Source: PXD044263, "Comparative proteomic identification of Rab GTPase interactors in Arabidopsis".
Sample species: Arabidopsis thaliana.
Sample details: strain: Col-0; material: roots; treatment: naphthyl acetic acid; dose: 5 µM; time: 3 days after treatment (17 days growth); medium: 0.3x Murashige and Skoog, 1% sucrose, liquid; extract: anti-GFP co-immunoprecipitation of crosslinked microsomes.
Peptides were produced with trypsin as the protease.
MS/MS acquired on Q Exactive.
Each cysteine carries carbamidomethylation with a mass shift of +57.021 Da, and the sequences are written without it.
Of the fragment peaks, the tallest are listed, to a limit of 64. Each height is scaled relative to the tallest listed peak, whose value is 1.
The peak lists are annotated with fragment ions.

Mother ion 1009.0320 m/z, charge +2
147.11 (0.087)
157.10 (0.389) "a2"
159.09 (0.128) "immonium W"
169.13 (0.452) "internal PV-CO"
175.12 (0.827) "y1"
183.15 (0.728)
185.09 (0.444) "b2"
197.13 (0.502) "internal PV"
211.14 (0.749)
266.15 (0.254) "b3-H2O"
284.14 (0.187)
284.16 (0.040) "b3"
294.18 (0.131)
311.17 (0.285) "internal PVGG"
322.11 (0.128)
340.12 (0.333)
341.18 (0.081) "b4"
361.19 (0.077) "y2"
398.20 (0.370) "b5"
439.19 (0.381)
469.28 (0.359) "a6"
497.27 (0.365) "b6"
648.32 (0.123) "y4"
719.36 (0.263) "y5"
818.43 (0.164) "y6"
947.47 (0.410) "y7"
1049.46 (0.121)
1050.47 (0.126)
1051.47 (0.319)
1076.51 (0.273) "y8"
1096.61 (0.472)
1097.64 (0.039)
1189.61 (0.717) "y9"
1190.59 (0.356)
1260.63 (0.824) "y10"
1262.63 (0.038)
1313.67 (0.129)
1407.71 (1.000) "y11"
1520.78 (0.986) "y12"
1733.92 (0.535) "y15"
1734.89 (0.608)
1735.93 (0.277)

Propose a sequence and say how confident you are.
1. SPVGGVLFALEEVATWWR, probability 0.99